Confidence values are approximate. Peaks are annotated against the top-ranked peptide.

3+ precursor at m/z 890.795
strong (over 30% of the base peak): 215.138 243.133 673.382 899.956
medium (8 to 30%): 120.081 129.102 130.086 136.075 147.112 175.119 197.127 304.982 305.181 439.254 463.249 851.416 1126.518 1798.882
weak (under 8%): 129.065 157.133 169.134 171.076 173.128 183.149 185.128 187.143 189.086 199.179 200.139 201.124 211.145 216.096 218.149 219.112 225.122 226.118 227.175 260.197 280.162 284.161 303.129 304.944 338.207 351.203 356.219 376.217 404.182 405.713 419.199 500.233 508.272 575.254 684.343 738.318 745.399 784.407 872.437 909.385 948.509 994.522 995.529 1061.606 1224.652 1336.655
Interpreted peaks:
  147.11 y1 +K
  218.15 y2 +A
  305.18 y3 +S
  376.22 y4 +A
  463.25 y5 +S
  673.38 y7 +PI
  948.51 y9 +FQ
  1061.61 y10 +I
  1224.65 y11 +Y
  899.96 y16^2+
  243.13 b2 +EI
  356.22 b3 +L
  129.10 y1-H2O
  130.09 y1-NH3
  200.14 y2-H2O
  201.12 y2-NH3
  225.12 b2-H2O
  338.21 b3-H2O
  439.25 b4-H2O
  215.14 a2
  171.08 int(TS-H2O)
  183.15 int(IP-CO)
  189.09 int(TS)
  199.18 int(IL-CO)
  211.15 int(IP)
  216.10 int(TN)
  226.12 int(QP)
  227.18 int(IL)
  303.13 int(STN)
  575.25 int(PPDHQ)
  738.32 int(PPDHQY)
  120.08 F immonium
  136.08 Y immonium
Proposed sequence: EILTSTNIPPDHQYIFQPISASAK (confidence 99%)
PTMs: none
Backbone bonds with an ion: 12 of 23
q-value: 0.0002
Species: Mus musculus
Precursor neutral mass: 2669.363 Da

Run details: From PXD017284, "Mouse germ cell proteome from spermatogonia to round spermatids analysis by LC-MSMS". This one is from Mus musculus. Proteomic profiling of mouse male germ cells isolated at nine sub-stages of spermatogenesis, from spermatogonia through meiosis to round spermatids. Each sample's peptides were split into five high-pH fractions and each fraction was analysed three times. Experimental condition: material: male germ cells; fraction: fraction 4. Protease used: trypsin. How were the spectra acquired? On Q Exactive HF, using HCD.